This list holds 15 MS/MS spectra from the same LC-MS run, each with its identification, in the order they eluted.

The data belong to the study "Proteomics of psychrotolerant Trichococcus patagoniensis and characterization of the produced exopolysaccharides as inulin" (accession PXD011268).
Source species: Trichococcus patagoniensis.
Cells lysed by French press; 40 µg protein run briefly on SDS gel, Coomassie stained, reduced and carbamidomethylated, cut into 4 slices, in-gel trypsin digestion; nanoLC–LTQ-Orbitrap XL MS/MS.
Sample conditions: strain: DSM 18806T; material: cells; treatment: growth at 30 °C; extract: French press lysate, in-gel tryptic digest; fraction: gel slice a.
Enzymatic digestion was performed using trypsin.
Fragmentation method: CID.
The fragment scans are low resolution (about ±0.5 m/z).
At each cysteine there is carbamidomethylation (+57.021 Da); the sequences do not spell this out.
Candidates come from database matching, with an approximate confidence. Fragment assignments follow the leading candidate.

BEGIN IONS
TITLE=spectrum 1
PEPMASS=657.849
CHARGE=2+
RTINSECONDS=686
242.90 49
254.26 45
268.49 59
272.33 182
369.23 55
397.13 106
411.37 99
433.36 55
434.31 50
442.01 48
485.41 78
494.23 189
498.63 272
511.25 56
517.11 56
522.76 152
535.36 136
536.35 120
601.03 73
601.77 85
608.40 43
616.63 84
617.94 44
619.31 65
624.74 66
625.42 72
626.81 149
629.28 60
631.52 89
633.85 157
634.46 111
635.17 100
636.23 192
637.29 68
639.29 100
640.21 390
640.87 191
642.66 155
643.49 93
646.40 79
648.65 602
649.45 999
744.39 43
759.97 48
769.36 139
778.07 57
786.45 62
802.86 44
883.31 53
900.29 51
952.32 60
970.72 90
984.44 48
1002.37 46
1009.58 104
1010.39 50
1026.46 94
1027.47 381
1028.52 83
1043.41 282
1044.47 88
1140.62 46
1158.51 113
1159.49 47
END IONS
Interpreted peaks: y(2) at 272.33 | y(5) at 642.66 | y(7) at 786.45 | y(12)^2 at 601.03 | b(12) at 1043.41 | b(13) at 1140.62 | y(3)-17 at 411.37 | y(5)-17 at 625.42 | y(9)-17 at 970.72 | b(6)-18 at 397.13 | b(7)-18 at 511.25 | y(10)^2 or b(12)^2 at 522.76 | b(12)-17 or y(10)-18 at 1026.46 | precursor-18^2 at 648.65 | b(12) isotope at 1044.47
Best hit: GGGVGSNGSTLRPR
Conf.: 99%

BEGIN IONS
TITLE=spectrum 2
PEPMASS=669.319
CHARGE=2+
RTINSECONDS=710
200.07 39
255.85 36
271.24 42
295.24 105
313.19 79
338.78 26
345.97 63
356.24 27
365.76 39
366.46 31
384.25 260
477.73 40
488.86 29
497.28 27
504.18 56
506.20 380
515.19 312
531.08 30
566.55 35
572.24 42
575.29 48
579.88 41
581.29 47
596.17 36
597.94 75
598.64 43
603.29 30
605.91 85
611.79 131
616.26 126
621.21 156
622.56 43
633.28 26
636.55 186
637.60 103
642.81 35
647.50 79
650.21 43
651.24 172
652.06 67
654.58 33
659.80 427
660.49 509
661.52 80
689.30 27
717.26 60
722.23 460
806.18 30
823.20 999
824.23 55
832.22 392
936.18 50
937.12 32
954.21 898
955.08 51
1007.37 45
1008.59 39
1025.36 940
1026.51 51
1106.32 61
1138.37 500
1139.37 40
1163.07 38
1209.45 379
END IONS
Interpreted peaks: y(3) at 345.97 | y(4) at 506.20 | y(5) at 621.21 | y(6) at 722.23 | y(7) at 823.20 | y(8) at 954.21 | y(8)^2 at 477.73 | y(9) at 1025.36 | y(10) at 1138.37 | y(11) at 1209.45 | b(2) at 200.07 | b(3) at 313.19 | b(4) at 384.25 | b(5) at 515.19 | b(6) at 616.26 | b(7) at 717.26 | b(8) at 832.22 | b(10) at 1106.32 | y(7)-17 at 806.18 | y(9)-18 at 1007.37 | b(3)-18 at 295.24 | b(5)-18 at 497.28 | a(4) at 356.24 | a(7) at 689.30 | precursor-18^2 at 660.49 | y(7) isotope at 824.23 | y(8) isotope at 955.08 | y(9) isotope at 1026.51 | y(10) isotope at 1139.37
Best hit: KAIAMTTDCNGR
Conf.: 99%

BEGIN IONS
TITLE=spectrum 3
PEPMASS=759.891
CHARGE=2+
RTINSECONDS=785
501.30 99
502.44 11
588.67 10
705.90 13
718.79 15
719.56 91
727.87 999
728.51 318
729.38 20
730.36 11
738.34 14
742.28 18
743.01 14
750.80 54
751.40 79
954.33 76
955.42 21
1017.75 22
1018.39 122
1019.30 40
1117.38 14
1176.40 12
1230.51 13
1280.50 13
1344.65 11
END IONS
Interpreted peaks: y(4) at 501.30 | b(8) at 1018.39 | b(10) at 1230.51 | b(11) at 1344.65 | b(6)-18 at 738.34 | precursor-18^2 at 750.80 | y(4) isotope at 502.44
Best hit: LTREQQM(+15.99)DVINR
Conf.: 90%

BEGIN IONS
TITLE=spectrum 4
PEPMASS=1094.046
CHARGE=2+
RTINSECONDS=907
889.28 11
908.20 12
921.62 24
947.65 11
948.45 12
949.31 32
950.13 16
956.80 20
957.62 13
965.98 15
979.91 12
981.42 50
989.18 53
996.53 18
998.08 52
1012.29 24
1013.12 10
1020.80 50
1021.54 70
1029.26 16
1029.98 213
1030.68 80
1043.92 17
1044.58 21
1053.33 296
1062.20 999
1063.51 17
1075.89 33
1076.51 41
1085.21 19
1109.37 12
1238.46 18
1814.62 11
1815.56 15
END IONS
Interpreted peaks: y(17)^2 at 981.42 | y(18)^2 at 1029.98 | b(8) at 949.31 | b(8) isotope at 950.13
Best hit: KPM(+15.99)M(+15.99)TAKEEISNYTGKAQK
Conf.: 99%

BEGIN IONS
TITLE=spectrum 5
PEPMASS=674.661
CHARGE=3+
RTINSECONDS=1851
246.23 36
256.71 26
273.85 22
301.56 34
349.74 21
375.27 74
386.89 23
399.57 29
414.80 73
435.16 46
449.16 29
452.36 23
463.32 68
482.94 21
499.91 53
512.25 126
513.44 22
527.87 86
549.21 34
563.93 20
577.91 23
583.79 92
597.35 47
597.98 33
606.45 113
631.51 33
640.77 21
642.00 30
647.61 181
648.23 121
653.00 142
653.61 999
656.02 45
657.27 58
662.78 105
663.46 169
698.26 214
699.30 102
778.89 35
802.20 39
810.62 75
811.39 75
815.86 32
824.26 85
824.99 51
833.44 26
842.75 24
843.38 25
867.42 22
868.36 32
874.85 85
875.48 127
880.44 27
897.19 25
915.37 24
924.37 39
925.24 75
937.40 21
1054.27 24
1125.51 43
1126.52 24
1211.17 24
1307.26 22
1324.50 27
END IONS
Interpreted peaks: y(3) at 375.27 | y(4) at 512.25 | y(5) at 698.26 | y(6) at 811.39 | y(8)^2 at 527.87 | y(9) at 1125.51 | y(14)^2 at 874.85 | y(14)^3 at 583.79 | b(7)^2 at 449.16 | b(9)^2 at 549.21 | b(10)^2 at 606.45 | b(11) at 1324.50 | b(11)^2 at 662.78 | b(13)^2 at 824.26 | b(15)^2 at 924.37 | b(11)-18^2 at 653.61 | y(4) isotope at 513.44 | y(5) isotope at 699.30 | y(9) isotope at 1126.52
Best hit: CIKNM(+15.99)YAAENIWHSIR
Conf.: 99%

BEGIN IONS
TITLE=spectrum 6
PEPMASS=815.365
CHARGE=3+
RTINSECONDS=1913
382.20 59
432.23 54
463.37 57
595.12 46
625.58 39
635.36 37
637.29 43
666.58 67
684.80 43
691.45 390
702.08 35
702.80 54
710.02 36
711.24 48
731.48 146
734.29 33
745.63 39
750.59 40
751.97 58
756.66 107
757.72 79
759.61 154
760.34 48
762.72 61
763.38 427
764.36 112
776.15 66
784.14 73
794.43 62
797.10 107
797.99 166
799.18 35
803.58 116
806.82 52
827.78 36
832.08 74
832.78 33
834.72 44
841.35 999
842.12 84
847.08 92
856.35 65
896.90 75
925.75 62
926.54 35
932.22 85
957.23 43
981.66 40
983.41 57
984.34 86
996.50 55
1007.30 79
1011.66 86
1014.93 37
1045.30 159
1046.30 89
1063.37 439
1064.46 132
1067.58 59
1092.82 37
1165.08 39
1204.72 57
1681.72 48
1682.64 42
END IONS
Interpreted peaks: y(4) at 432.23 | y(5) at 595.12 | y(7) at 763.38 | y(7)^2 at 382.20 | y(9) at 983.41 | y(13)^2 at 691.45 | y(14)^2 at 756.66 | y(20)^2 at 1092.82 | b(7) at 803.58 | b(8) at 932.22 | b(13)^2 at 731.48 | b(14)^2 at 759.61 | b(15) at 1681.72 | b(15)^2 at 841.35 | y(18)-18^2 at 1011.66 | b(9)-18 at 1045.30 | b(9) or b(19)^2 at 1063.37 | y(7) isotope at 764.36 | b(9)-18 isotope at 1046.30 | b(15) isotope at 1682.64
Best hit: EMSGRLEEMPGDEGYPAYLGSR
Conf.: 90%

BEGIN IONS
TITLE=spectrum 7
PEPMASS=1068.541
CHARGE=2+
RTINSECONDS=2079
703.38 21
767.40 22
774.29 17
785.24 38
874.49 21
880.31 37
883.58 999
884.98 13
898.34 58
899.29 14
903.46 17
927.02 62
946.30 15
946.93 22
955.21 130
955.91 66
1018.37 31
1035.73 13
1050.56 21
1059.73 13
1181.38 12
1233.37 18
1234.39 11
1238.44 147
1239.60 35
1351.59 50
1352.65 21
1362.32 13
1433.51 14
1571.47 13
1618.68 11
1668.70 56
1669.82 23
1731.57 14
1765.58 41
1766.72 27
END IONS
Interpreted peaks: y(6) at 703.38 | y(7) at 774.29 | y(9) at 1018.37 | y(11) at 1238.44 | y(12) at 1351.59 | y(15) at 1668.70 | y(16) at 1765.58 | y(16)^2 at 883.58 | y(17)^2 at 927.02 | b(8) at 785.24 | b(9) at 898.34 | b(16) at 1618.68 | y(16)-18^2 at 874.49 | b(8)-18 at 767.40 | b(9)-18 at 880.31 | b(10) or y(18)^2 at 955.21 | b(9) isotope at 899.29 | y(11) isotope at 1239.60 | y(12) isotope at 1352.65 | y(15) isotope at 1669.82 | y(16) isotope at 1766.72
Best hit: LIGSPPGYIGYDEAGQLTER
Conf.: 99%

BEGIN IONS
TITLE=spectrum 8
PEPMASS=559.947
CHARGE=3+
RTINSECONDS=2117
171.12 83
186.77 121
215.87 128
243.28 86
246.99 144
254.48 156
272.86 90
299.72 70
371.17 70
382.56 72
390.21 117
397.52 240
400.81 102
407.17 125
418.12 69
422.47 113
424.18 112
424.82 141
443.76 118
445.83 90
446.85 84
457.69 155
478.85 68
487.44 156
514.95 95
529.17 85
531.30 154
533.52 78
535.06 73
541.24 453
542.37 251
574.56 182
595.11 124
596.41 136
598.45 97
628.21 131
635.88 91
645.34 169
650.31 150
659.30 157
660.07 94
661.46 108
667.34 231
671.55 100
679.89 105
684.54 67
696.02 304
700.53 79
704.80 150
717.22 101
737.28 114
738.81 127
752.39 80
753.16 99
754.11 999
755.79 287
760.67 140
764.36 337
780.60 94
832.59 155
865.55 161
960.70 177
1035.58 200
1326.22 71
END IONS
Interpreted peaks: y(4) at 535.06 | y(5) at 650.31 | y(6) at 764.36 | y(6)^2 at 382.56 | y(7) at 865.55 | y(11)^2 at 661.46 | y(12)^2 at 704.80 | y(13)^2 at 754.11 | b(2) at 171.12 | b(7) at 700.53 | b(8)^2 at 407.17 | b(9)^2 at 457.69 | b(10)^2 at 514.95 | y(12)-18^2 at 696.02 | a(6) at 541.24
Best hit: GLVSPDMLTNDIQM(+15.99)K
Conf.: 99%

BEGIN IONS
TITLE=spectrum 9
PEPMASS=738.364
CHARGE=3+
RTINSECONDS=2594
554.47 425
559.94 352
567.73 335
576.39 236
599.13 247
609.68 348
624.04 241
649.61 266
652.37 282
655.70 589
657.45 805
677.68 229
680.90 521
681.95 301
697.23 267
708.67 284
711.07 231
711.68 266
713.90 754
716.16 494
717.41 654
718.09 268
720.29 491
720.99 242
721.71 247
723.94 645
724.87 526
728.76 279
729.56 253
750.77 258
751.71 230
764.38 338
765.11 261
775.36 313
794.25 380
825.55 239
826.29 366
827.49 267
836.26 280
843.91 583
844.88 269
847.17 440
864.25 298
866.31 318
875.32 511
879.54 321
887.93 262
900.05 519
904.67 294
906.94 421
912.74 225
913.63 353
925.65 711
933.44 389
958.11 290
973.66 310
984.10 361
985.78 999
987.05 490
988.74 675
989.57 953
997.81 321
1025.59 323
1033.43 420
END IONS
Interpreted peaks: y(12)^2 at 680.90 | y(16)^2 at 887.93
Best hit: EIPVIADDYVEM(+15.99)DFGTGVVK
Conf.: 90%

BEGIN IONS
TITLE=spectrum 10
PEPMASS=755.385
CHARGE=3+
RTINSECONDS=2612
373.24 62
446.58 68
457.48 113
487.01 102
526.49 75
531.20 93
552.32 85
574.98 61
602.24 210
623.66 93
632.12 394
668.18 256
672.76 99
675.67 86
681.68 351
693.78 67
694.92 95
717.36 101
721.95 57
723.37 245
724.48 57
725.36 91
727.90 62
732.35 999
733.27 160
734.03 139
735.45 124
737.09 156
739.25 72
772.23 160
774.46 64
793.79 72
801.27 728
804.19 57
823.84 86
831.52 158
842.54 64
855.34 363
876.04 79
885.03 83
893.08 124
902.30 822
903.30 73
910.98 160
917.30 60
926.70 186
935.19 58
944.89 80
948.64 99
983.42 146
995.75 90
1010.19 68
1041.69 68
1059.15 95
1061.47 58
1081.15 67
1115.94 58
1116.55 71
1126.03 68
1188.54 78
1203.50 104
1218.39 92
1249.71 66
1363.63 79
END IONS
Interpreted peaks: y(7) at 801.27 | y(8) at 902.30 | y(10) at 1116.55 | y(11) at 1203.50 | y(11)^2 at 602.24 | b(7) at 948.64 | b(8) at 1061.47 | b(8)^2 at 531.20 | b(9)^2 at 574.98 | b(10)^2 at 632.12 | b(11)^2 at 681.68 | b(12)^2 at 732.35 | b(11)-18^2 at 672.76 | b(12)-18^2 at 723.37 | y(17)^2 or y(9)-18 at 983.42 | y(8) isotope at 903.30
Best hit: WLKEYLDLSDVTPDELAEK
Conf.: 99%

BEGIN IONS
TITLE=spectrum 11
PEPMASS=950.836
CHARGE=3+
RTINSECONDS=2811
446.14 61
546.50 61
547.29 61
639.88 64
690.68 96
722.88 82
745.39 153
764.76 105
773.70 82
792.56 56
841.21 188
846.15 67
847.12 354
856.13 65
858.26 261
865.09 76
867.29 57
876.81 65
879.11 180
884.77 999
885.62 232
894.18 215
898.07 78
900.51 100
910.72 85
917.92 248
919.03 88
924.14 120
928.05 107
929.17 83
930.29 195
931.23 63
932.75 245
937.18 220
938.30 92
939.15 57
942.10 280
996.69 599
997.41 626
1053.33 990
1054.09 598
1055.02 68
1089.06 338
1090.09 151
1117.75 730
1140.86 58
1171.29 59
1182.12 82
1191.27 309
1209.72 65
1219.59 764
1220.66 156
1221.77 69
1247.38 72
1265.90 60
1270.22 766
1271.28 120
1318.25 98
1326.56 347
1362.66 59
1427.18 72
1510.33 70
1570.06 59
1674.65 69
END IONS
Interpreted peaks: y(4) at 446.14 | y(10) at 1209.72 | y(16)^2 at 898.07 | y(18)^2 at 997.41 | y(19)^2 at 1053.33 | y(20)^2 at 1089.06 | y(21)^2 at 1117.75 | y(22)^2 at 1191.27 | y(23)^2 at 1219.59 | y(24)^2 at 1270.22 | y(24)^3 at 847.12 | y(25)^2 at 1326.56 | y(25)^3 at 884.77 | y(26)^3 at 917.92 | b(8) at 745.39 | b(9) at 858.26 | y(8)-17 at 900.51 | y(22)-18^2 at 1182.12 | y(15)^2 or y(24)-18^3 at 841.21
Best hit: VVITGM(+15.99)GAITPLGNTVTEYWDGIKNGK
Conf.: 99%

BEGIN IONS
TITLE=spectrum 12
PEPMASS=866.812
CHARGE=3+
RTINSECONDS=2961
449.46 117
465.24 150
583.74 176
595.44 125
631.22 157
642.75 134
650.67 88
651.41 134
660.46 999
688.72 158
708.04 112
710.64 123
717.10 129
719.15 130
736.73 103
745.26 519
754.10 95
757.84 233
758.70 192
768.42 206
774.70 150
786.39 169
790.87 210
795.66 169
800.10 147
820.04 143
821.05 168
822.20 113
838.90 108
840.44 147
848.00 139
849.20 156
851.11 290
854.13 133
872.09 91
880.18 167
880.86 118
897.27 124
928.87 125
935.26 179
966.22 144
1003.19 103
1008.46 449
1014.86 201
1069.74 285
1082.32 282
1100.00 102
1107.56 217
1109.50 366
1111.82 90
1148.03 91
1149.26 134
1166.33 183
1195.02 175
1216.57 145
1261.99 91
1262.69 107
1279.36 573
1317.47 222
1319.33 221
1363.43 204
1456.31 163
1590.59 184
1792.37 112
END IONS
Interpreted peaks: y(8) at 840.44 | y(10) at 1008.46 | y(11) at 1109.50 | y(13)^2 at 660.46 | y(14)^2 at 717.10 | y(17)^2 at 880.86 | b(10) at 1166.33 | b(11) at 1279.36 | b(12)^2 at 688.72 | b(13)^2 at 745.26 | b(14) at 1590.59 | b(14)^2 at 795.66 | y(13)-18^2 at 651.41
Best hit: IYGYDNLPETLPITPALPTALTPK
Conf.: 90%

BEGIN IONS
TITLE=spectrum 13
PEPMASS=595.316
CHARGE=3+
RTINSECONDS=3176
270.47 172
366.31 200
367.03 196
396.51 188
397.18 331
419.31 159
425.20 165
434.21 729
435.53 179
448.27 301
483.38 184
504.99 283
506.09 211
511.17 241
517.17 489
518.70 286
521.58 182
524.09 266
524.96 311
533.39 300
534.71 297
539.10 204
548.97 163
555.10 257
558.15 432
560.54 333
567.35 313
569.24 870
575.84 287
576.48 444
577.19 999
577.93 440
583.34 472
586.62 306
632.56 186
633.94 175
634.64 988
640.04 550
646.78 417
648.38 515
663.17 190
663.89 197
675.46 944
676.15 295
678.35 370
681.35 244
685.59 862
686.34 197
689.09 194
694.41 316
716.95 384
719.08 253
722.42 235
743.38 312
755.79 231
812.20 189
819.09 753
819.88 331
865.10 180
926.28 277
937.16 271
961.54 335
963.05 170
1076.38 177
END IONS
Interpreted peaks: y(4) at 434.21 | y(6) at 576.48 | y(13)^2 at 685.59 | y(14)^2 at 743.38 | b(8)^2 at 435.53 | b(13)^2 at 676.15
Best hit: EGLDPDELLLLAASAEK
Conf.: 90%

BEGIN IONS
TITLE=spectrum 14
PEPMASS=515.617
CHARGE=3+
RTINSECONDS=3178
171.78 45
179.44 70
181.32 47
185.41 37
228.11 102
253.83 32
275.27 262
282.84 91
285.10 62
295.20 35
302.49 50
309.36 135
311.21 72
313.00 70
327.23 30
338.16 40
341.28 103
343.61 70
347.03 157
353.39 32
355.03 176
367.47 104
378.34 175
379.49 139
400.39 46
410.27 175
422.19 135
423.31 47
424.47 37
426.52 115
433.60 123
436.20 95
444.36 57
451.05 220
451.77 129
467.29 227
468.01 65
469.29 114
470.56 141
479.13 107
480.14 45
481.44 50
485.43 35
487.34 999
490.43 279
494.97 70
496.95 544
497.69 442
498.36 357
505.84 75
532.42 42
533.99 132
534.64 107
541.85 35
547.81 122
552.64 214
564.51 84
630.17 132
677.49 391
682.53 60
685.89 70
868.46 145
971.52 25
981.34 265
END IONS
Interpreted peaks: y(3) at 451.05 | y(4)^2 at 282.84 | y(5) at 677.49 | y(11)^2 at 630.17 | b(7) at 682.53 | b(9) at 868.46 | b(10) at 981.34 | b(11)^2 at 547.81
Best hit: VGELGLIGEIIEM(+15.99)R
Conf.: 90%

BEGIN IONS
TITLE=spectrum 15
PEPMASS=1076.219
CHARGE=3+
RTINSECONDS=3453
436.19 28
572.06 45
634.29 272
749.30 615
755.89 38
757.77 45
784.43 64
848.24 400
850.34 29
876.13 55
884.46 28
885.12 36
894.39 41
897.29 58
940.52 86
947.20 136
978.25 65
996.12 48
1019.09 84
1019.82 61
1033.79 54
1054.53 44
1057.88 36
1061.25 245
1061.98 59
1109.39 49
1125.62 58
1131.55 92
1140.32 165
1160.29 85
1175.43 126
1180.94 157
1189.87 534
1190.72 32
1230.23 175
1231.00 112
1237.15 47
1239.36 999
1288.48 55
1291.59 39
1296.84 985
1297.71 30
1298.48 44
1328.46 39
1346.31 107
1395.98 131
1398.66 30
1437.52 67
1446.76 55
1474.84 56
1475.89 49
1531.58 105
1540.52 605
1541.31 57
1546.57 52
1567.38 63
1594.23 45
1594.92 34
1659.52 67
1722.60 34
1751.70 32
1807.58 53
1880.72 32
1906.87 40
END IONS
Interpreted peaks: y(6) at 634.29 | y(7) at 749.30 | y(8) at 848.24 | y(9) at 947.20 | y(10) at 1061.25 | y(11) at 1160.29 | y(12) at 1346.31 | y(14) at 1546.57 | y(15) at 1659.52 | b(5) at 572.06 | b(16) at 1567.38 | b(16)^2 at 784.43 | b(18) at 1751.70 | b(18)^2 at 876.13 | b(19) at 1880.72 | b(19)^2 at 940.52 | b(20)^2 at 1033.79 | b(22)^2 at 1140.32 | b(23)^2 at 1189.87 | b(24)^2 at 1239.36 | b(25)^2 at 1296.84 | b(27)^2 at 1395.98 | b(28)^2 at 1446.76 | b(30)^2 at 1540.52 | b(22)-18^2 at 1131.55 | b(23)-18^2 at 1180.94 | b(24)-18^2 at 1230.23 | b(28)-18^2 at 1437.52 | b(30)-18^2 at 1531.58
Best hit: TDQVKPSGTGESPLAVIAEWVNVVDPTTGMK
Conf.: 99%